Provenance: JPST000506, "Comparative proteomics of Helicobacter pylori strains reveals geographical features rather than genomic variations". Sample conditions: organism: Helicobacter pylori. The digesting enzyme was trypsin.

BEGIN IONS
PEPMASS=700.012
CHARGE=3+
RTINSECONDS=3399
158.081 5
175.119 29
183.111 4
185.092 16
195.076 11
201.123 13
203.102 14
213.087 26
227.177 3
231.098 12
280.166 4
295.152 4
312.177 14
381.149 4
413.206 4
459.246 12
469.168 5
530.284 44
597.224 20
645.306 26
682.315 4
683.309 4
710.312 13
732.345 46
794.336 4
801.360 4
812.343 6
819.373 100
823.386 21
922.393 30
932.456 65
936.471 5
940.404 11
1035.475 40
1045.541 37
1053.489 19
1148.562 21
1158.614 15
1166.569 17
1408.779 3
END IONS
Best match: ETLSEDHQILLSSDAFHR (firm)
Modifications: none
Elemental formula: C90H140N26O32
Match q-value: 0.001
Neutral mass: 2097.014 Da
Specificity: one end was not made by the enzyme
Interpreted peaks: 175.12: y1, 183.11: internal-LS-H2O, 201.12: internal-LS, 203.10: a2, 213.09: b2-H2O, 227.18: internal-IL, 231.10: b2, 295.15: y2-NH3, 312.18: y2, 381.15: internal-DHQ, 413.21: b4-H2O, 459.25: y3, 469.17: internal-SEDH, 530.28: y4, 645.31: y5, 732.35: y6, 794.34: b7-H2O, 801.36: y7-H2O, 812.34: b7, 819.37: y7, 922.39: b8-H2O, 932.46: y8, 940.40: b8, 1035.48: b9-H2O, 1045.54: y9, 1053.49: b9, 1148.56: b10-H2O, 1158.61: y10, 1166.57: b10